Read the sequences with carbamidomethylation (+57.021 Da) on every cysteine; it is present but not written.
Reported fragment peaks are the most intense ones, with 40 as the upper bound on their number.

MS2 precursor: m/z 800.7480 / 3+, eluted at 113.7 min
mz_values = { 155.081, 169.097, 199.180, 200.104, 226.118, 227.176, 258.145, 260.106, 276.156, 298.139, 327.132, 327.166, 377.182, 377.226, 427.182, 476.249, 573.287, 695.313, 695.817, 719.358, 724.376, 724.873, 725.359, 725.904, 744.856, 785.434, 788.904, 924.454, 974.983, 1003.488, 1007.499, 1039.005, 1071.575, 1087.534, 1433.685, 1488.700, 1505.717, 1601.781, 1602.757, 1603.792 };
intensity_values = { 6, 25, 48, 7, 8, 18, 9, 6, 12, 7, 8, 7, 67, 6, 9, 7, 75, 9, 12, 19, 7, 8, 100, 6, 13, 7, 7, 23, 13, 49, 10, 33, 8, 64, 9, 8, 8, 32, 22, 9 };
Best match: IIPAGTGVDEYREVDVIPAEEK
Match confidence: 0.90
Chemical formula: C106H170N26O37; Mass error: +0.1 ppm; Intensity explained: 66%; Backbone bonds with an ion: 10 of 21; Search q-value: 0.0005; From protein: DNA-directed RNA polymerase subunit beta' (rpoC, O67763); Position in protein: 1541-1562; Species: Aquifex aeolicus; Measured neutral mass: 2399.222 Da
Fragment ions:
int(PA): 169.097
a2: 199.180
int(PAG): 226.118
b2: 227.176
y2-H2O: 258.145
y2: 276.156
int(PAE): 298.139
int(PAGT): 327.166
int(PAEE): 427.182
y5: 573.287
y12++: 724.376
y12++ 13C: 724.873
y20+++: 725.359
y7: 785.434
y13++: 788.904
y16++: 924.454
y17++: 974.983
y18++: 1003.488
y19++: 1039.005
y20++: 1087.534

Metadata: Biological source: Aquifex aeolicus. Sample details: strain: VF5; material: cells; medium: SME mineral medium with thiosulfate under H2/CO2; time: late exponential phase; extract: total protein extract (5% SDS), S-Trap digestion. Peptides were generated by digestion with trypsin. MS instrument: Q Exactive | fragmentation: HCD.